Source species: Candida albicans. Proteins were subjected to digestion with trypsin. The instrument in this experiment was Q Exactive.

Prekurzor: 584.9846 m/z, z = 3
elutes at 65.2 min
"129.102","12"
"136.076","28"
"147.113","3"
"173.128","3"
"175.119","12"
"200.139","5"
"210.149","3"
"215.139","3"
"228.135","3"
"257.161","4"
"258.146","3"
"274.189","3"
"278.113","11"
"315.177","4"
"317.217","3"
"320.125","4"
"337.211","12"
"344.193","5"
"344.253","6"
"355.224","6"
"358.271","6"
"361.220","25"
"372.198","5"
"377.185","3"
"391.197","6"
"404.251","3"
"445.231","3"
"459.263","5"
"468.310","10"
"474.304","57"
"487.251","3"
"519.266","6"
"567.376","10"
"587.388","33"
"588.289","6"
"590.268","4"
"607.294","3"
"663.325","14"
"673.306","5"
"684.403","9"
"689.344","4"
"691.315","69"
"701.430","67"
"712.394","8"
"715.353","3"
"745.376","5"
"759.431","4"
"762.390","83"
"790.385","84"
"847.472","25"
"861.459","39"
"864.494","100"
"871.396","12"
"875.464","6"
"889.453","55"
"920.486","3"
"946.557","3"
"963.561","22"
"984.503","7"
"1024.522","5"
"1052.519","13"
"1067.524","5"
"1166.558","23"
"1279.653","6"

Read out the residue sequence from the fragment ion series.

The precursor ion at m/z 584.9846 carries charge 3+, so its neutral mass is 1751.932 Da.

y series read C-terminus first; origin at water plus a proton (19.018):
y1 175.119: +156.101 = R
y2 274.189: +99.070 = V
y3 361.220: +87.031 = S
y4 474.304: +113.084 = L/I
y5 587.388: +113.084 = L/I
y6 701.430: +114.042 = N
y7 864.494: +163.064 = Y
y8 963.561: +99.067 = V
Difference between MH+ and the last y ion: 789.38 = a gap that this step does not resolve

The b ladder begins at 1.007 (a proton) and is read from the N-terminus:
b ion 372.198: +371.191 = a gap that this step does not resolve
b ion 519.266: +147.068 = F
b ion 691.315: +172.049 = D(+57.02)
b ion 790.385: +99.070 = V
b ion 889.453: +99.068 = V
b ion 1052.519: +163.066 = Y
b ion 1166.558: +114.039 = N
b ion 1279.653: +113.095 = L/I

So far the sequence reads [gap 371.191]FD(cam)VVYNLLSVR, with masses in place of the unread parts. I and L are not distinguished.

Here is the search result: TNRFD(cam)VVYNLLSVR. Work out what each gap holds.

TNR weighs 371.192, for the gap of 371.191.
Calculated mass 1751.932 Da; observed 1751.932 Da.

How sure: 0.90
Ion assignments: 175.119 (y1 +R); 274.189 (y2 +V); 361.220 (y3 +S); 474.304 (y4 +L); 587.388 (y5 +L); 701.430 (y6 +N); 864.494 (y7 +Y); 963.561 (y8 +V); 372.198 (b3 +TNR); 519.266 (b4 +F); 691.315 (b5 +D(cam)); 790.385 (b6 +V); 889.453 (b7 +V); 445.231 (b7^2+); 1052.519 (b8 +Y); 1166.558 (b9 +N); 1279.653 (b10 +L); 257.161 (y2-NH3); 344.193 (y3-NH3); 684.403 (y6-NH3); 847.472 (y7-NH3); 673.306 (b5-H2O); 663.325 (a5); 762.390 (a6); 861.459 (a7); 1024.522 (a8); 200.139 (int NL-CO); 228.135 (int NL); 278.113 (int YN); 320.125 (int FD(cam)); 391.197 (int YNL); 590.268 (int NRFD(cam)); 136.076 (imm Y)